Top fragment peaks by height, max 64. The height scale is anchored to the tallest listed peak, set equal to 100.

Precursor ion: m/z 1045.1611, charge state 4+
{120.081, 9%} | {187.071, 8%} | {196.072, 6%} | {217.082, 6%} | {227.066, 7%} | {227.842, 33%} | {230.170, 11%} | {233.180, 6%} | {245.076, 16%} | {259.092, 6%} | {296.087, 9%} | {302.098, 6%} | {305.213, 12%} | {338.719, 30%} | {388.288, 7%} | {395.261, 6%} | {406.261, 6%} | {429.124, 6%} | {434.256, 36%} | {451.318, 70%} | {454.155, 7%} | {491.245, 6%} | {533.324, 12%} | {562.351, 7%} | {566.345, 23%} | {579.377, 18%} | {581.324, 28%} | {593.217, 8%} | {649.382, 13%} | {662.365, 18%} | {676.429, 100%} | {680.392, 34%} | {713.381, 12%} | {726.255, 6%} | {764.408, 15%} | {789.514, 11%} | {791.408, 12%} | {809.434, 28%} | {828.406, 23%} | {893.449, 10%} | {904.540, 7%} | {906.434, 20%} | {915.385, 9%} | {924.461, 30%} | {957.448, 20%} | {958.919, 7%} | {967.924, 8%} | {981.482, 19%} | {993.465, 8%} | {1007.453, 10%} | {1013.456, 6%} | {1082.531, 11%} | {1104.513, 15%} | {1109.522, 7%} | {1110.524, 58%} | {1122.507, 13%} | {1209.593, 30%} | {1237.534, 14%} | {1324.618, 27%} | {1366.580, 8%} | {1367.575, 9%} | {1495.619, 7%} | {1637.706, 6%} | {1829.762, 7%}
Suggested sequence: [TMTpro]-EVEEDSEDEEM[Oxidation]S[Phospho]EDEEDDS[Phospho]S[Phospho]GEEVVIPQK[TMTpro]
Confidence: 80%
Annotation: 305.213 whole tag; 338.719 y3++; 395.261 y4++; 406.261 a1+; 434.256 b1+; 451.318 y1+; 533.324 b2+; 562.351 y2-NH3+; 579.377 y2+; 662.365 b3+; 676.429 y3+; 789.514 y4+; 791.408 b4+; 906.434 b5+; 993.465 b6+; 1122.507 b7+; 1237.534 b8+; 1366.580 b9+; 1367.575 b9+ M+1; 1495.619 b10+

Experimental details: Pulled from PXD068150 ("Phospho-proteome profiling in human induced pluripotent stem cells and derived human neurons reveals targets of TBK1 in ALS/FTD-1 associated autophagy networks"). The sample comes from Homo sapiens. Peptides were produced with trypsin as the protease. MS/MS fragmentation: HCD.